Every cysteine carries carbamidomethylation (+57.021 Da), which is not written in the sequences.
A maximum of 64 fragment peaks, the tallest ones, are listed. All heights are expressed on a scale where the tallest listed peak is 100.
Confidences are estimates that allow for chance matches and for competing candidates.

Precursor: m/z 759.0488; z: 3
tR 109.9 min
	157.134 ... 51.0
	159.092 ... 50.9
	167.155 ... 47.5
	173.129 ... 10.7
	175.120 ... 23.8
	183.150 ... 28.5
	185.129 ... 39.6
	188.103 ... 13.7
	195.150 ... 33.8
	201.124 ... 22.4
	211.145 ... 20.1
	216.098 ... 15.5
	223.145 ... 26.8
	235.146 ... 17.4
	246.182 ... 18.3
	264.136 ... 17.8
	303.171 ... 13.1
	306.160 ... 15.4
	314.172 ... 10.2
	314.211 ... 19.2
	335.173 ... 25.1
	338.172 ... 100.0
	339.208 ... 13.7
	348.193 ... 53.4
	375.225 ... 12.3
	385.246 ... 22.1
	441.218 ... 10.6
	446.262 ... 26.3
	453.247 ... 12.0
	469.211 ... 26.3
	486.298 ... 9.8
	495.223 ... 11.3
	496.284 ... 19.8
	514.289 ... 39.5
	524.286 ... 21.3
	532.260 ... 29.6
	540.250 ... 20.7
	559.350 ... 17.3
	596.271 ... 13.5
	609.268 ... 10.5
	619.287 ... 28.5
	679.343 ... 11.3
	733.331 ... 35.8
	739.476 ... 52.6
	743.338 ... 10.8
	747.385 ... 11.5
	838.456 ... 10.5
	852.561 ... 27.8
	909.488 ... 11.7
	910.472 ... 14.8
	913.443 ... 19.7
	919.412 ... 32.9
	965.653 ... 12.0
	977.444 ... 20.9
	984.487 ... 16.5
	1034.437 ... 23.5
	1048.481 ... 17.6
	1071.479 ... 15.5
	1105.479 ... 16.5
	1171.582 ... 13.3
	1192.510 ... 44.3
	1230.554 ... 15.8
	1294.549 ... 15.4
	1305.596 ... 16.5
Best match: AIYVPLQNALSADWNSPEMR (high)
Mods: none
Calculated monoisotopic mass: 2274.1103 Da
Precursor error: +6.3 ppm
Explained intensity: 33%
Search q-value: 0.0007
Protein match: SUMO-1 activating enzyme (733026, Q1HPK7)
Location: 205-224
Species: Bombyx mori
Neutral mass: 2274.125 Da
Order not shown by the fragments: A1-I2, V4-A9, P17-E18
Peaks accounted for:
mz,ion
175.120,y1
306.160,y2
532.260,y4
619.287,y5
733.331,y6
919.412,y7
1034.437,y8
1105.479,y9
1192.510,y10
1305.596,y11
185.129,b2
348.193,b3
157.134,a2
453.247,internal-PLQN
524.286,internal-PLQNA
159.092,Imm-W

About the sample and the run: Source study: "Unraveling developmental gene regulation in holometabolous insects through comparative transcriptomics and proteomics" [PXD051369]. The analysed material came from Bombyx mori. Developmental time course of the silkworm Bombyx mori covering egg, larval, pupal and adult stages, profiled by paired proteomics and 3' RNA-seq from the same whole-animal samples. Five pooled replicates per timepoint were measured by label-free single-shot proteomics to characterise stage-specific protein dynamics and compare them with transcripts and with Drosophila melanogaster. Recorded for this sample: material: whole animal; time: pupa, day 3 post-pupation; stage: pupa. Cleavage enzyme: trypsin. Setup: Orbitrap Exploris 480, HCD.